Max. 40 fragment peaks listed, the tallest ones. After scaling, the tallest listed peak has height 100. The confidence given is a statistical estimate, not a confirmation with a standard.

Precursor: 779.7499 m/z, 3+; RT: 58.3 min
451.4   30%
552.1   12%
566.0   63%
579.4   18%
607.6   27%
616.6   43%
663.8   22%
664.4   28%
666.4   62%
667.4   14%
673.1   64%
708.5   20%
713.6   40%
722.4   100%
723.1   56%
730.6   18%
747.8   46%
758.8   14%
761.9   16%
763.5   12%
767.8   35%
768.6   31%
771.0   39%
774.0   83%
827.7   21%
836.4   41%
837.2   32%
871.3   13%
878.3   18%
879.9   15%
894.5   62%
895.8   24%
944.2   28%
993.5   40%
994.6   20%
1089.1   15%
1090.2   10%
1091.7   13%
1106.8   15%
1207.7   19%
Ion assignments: 722.4 -> b11²⁺ | 774.0 -> parent-H2O³⁺ | 673.1 -> y9²⁺ or b10²⁺ | 566.0 -> b8²⁺ | 666.4 -> y3 | 894.5 -> y5 | 616.6 -> b9²⁺ | 836.4 -> b13²⁺ | 993.5 -> b7 or y6 | 451.4 -> y1 | 944.2 -> b15²⁺ | 663.8 -> b10-H2O²⁺ or y9-H2O²⁺ | 827.7 -> b13-H2O²⁺ | 1207.7 -> y8 | 579.4 -> y2 | 878.3 -> b6 | 730.6 -> y10²⁺ | 1106.8 -> y7 | 879.9 -> b14²⁺ | 667.4 -> y3 isotope | 763.5 -> y4-H2O
Sequences that fit:
1) [+304.2071]-DVAC[+57.0215]GAN[+0.9840]HTLVLDSQK[+304.2071] (95%)
Molecular formula: C87[13C]14H167N23[15N]4O33S; Theoretical neutral mass: 2336.2291 Da; Intensity explained: 62%; Backbone bonds with an ion: 7 of 15; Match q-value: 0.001; Species: Homo sapiens; Observed mass: 2336.228 Da; Stretches of unproven order: D1-A6, N7-H8, L10-V11, L12-D13

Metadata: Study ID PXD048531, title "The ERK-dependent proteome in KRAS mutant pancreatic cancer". The material is from Homo sapiens. Conditions of this sample: material: cultured cells; health: pancreatic ductal adenocarcinoma (KRAS mutant); extract: total peptides (global proteome); multiplexed conditions: SCH772984 1 uM vs vehicle (DMSO), 1 h and 24 h; fraction: 15. Proteins were proteolysed with trypsin. The fragmentation method was CID, and the measurements were made on Orbitrap Fusion Lumos. Fragment m/z values are accurate only to about 0.5.